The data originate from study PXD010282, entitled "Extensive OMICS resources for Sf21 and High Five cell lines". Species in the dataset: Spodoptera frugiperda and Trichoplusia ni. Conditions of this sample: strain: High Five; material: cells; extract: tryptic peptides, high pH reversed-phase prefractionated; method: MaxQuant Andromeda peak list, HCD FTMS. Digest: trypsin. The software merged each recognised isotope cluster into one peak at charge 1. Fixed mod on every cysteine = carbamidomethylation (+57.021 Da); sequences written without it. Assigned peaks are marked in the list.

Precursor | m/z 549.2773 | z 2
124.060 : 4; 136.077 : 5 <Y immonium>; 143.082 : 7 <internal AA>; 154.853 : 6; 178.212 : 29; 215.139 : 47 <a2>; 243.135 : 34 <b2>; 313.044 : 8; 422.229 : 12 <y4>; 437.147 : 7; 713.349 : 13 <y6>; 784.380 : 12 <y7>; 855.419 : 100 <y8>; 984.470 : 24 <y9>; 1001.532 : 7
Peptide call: LEAAYQTSSK (prob. 0.99)
Mods: none
Formula: C47H76N12O18
Theoretical neutral mass: 1096.5401 Da
Error: -0.0 ppm
Observed mass: 1096.540 Da
Residues the ladder does not order: Y5-Q6, T7-K10